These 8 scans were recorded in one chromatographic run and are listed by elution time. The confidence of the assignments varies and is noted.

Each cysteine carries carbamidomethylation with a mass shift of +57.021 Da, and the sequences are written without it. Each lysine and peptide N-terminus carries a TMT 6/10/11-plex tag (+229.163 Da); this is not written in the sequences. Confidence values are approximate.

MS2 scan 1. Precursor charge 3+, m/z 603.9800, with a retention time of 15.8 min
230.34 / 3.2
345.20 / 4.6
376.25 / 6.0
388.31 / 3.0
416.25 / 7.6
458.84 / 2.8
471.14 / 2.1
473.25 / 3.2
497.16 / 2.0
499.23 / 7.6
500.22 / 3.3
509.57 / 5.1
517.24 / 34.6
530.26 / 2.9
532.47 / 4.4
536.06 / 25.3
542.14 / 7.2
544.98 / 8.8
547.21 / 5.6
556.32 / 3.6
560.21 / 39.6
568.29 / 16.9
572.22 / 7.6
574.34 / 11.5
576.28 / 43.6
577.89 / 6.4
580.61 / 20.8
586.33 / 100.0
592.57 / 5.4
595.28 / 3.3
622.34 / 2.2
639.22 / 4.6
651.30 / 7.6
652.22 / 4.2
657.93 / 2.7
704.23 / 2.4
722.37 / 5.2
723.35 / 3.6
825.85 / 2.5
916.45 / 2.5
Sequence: LENCGITAAN[+0.9840]CK - secure
Calculated mass: 1808.9167 Da
Error: +0.8 ppm
Explained intensity: 40%
Protein's organism: Mus musculus
Neutral mass: 1808.918 Da
Assignments:
y1	376.25
y3	651.30
y4	722.37
b3	586.33
b6	916.45
b6++	458.84
b8++	544.98
b9++	580.61
b3-H2O	568.29
y3 iso1	652.22

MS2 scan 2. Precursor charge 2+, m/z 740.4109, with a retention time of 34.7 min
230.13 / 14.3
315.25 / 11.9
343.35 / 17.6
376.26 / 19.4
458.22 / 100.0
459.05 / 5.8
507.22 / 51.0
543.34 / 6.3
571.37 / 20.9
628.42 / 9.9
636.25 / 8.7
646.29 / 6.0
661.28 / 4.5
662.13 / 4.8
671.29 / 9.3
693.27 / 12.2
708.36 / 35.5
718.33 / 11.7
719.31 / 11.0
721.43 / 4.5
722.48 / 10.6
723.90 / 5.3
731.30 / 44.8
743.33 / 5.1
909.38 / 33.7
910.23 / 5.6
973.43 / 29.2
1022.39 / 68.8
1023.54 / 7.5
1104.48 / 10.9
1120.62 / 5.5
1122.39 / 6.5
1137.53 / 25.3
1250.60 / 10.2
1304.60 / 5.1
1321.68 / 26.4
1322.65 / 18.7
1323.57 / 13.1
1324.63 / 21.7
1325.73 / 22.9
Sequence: LDIGN[+0.9840]TEMK - secure
Calculated mass: 1478.8056 Da
Error: +1.1 ppm
Explained intensity: 66%
Protein's organism: Mus musculus
Neutral mass: 1478.807 Da
Assignments:
y1	376.26
y2	507.22
y3	636.25
y6	909.38
y7	1022.39
y8	1137.53
b1	343.35
b2	458.22
b3	571.37
b4	628.42
b5	743.33
b7	973.43
b8	1104.48
y8-NH3	1120.62
a1	315.25
a3	543.34
precursor-H2O++	731.30
b2 iso1	459.05
y6 iso1	910.23
y7 iso1	1023.54

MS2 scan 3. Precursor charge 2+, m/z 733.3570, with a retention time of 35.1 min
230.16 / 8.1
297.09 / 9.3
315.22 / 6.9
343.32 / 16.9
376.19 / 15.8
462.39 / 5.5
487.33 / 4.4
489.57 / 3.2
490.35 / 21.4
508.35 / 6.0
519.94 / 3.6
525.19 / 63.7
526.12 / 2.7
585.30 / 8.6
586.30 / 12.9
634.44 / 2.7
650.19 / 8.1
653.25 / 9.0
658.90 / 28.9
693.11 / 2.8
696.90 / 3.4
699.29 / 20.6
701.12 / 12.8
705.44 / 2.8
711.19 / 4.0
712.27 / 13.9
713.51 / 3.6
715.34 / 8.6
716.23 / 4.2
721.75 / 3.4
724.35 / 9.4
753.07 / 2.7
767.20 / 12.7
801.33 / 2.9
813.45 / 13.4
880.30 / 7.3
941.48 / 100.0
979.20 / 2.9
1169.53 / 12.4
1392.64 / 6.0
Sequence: AGEVINQPMM[+15.9949]M - favoured; else AGEVINQPMMM[+15.9949] - outside chance
Localization is not certain.
Protein's organism: Mus musculus
Neutral mass: 1464.699 Da
Assignments (top candidate):
y2	297.09
y4	525.19
y5	653.25
y6	767.20
y7	880.30
b3	487.33
b4	586.30
b5	699.29
b6	813.45
b7	941.48
b9	1169.53
precursor-H2O++	724.35
y4 iso1	526.12

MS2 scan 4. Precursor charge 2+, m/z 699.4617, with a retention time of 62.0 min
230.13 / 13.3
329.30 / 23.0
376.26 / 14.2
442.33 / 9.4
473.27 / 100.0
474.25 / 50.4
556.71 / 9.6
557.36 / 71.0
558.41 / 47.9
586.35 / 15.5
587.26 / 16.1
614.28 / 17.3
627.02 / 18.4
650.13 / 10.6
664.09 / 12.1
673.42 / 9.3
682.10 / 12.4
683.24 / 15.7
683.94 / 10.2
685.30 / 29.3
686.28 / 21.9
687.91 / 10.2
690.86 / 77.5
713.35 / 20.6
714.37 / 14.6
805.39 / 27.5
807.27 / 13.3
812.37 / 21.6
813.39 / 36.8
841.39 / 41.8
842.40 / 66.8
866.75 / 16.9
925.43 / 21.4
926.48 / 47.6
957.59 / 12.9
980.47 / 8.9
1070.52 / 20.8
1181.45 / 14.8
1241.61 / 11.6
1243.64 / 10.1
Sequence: VIDGVVLPK - favoured; else VLDGVVLPK - outside chance
Leucine and isoleucine cannot be told apart here.
Neutral mass: 1396.909 Da
Assignments (top candidate):
y1	376.26
y2	473.27
y3	586.35
y4	685.30
y6	841.39
b1	329.30
b2	442.33
b3	557.36
b4	614.28
b5	713.35
b6	812.37
b7	925.43

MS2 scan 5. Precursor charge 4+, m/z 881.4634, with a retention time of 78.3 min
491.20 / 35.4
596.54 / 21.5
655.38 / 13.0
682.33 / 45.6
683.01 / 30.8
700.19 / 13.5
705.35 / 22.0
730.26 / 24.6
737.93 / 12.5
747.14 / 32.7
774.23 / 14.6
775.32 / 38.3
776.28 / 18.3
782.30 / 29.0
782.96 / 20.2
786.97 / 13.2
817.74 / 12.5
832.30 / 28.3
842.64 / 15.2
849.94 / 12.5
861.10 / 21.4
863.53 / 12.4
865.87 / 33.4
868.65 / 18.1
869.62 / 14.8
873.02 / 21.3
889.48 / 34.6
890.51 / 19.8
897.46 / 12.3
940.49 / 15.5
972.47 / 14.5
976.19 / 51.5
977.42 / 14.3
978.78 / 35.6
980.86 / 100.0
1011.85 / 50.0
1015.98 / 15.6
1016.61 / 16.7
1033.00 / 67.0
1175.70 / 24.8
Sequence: TFPTVNPSTGEVICQVAEGN[+0.9840]KEDVDK - probable
Calculated mass: 3521.8168 Da
Error: +2.2 ppm
Explained intensity: 49%
Protein's organism: Mus musculus
Neutral mass: 3521.824 Da
Assignments:
y2	491.20
y4	705.35
y6++	596.54
y8++	682.33
y9++	747.14
y13++	976.19
y14++	1033.00
b5	775.32
b6	889.48
b13++	786.97
b16++	980.86
b17++ or y24+++	1015.98
b5 iso1	776.28
b6 iso1	890.51

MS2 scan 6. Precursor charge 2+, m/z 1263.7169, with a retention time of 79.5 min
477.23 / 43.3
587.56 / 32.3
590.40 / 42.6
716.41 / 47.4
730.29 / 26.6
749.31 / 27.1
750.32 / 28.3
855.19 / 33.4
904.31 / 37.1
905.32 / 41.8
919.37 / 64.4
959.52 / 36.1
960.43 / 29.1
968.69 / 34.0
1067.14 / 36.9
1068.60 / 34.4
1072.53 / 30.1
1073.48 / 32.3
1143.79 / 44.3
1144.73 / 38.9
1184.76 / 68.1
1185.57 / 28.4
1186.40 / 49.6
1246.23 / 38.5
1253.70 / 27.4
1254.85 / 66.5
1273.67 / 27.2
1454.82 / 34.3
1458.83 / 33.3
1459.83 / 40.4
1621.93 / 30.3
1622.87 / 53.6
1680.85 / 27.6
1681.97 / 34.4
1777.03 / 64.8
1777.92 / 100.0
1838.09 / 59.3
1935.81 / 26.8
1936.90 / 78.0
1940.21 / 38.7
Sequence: KEENLAEWYSQVITK via the M+1 peak - favoured; else KEENLAEWYSQ[+0.9840]VITK - outside chance; else KEEN[+0.9840]LAEWYSQVITK - outside chance
Either deamidation, or the instrument picked a heavier isotope.
Protein's organism: Mus musculus
Neutral mass: 2525.419 Da (M+1 peak)
Assignments (top candidate):
y2	477.23
y3	590.40
y8	1253.70
y12	1680.85
y13++	905.32
b1	587.56
b2	716.41
b4	959.52
b5	1072.53
b6	1143.79
b8	1458.83
b8++	730.29
b9	1621.93
b12	1935.81
b12++	968.69
b6 iso1	1144.73
y12 iso1	1681.97

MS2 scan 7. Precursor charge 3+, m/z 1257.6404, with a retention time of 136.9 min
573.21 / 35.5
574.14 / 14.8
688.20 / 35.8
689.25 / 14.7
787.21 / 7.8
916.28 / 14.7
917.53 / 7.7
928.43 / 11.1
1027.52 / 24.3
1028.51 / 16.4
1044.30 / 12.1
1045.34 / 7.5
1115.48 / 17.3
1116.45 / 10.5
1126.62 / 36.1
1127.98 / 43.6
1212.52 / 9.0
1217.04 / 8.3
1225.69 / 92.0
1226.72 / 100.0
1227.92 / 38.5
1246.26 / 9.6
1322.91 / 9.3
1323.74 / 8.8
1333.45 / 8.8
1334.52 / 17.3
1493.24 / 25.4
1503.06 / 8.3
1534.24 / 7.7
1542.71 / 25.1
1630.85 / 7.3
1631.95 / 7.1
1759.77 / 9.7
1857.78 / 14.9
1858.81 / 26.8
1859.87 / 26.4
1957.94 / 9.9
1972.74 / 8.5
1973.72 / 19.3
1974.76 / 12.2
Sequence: QETINLVVVPSNVDIATTEALSMAQEVDPEGDR via the M+1 peak - probable
Calculated mass: 3768.8931 Da
Explained intensity: 45%
Neutral mass: 3769.899 Da (M+1 peak)
Assignments:
y5	573.21
y6	688.20
y7	787.21
y8	916.28
y9	1044.30
y10	1115.48
y12	1333.45
b6	928.43
b7	1027.52
b8	1126.62
b9	1225.69
y25++ or b10	1322.91
y5 iso1	574.14
y6 iso1	689.25
b7 iso1	1028.51
y9 iso1	1045.34
y10 iso1	1116.45

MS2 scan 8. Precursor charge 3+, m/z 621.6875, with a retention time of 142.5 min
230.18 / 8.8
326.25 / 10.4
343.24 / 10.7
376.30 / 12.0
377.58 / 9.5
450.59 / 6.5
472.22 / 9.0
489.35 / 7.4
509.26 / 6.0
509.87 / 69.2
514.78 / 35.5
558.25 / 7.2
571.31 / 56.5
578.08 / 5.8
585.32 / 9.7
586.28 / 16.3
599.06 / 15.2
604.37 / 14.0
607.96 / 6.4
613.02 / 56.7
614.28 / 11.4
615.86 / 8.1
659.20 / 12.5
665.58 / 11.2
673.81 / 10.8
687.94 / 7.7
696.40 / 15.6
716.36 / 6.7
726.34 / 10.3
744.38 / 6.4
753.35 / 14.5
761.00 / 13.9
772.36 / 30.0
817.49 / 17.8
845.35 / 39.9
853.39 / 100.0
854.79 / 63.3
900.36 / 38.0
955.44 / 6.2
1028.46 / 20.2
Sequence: no peptide assigned
Neutral mass: 1862.041 Da

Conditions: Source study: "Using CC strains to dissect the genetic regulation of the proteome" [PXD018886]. The sample analysed here came from Mus musculus. Liver proteomes from male and female mice of 58 Collaborative Cross inbred strains were profiled to study genetic and sex regulation of protein abundance and map protein QTLs. Samples were multiplexed in twelve TMT11plex sets with a pooled reference channel, each fractionated before LC-MS/MS. Liver lysed in urea/EPPS, reduced, alkylated, Lys-C/trypsin digested, TMT11plex labelled with pooled reference channel, basic pH reversed-phase fractionation (12 of 24 fractions), nanoLC on Accucore C18, Orbitrap Fusion Lumos SPS-MS3. Sample conditions: material: liver; strain: Collaborative Cross inbred strains (mixed); mixed: 10 Collaborative Cross mice of both sexes plus pooled reference channel. The digest was prepared with trypsin. Note that the data were acquired on Orbitrap Fusion Lumos with CID fragmentation. MS2 resolution: low (0.5 m/z tolerance).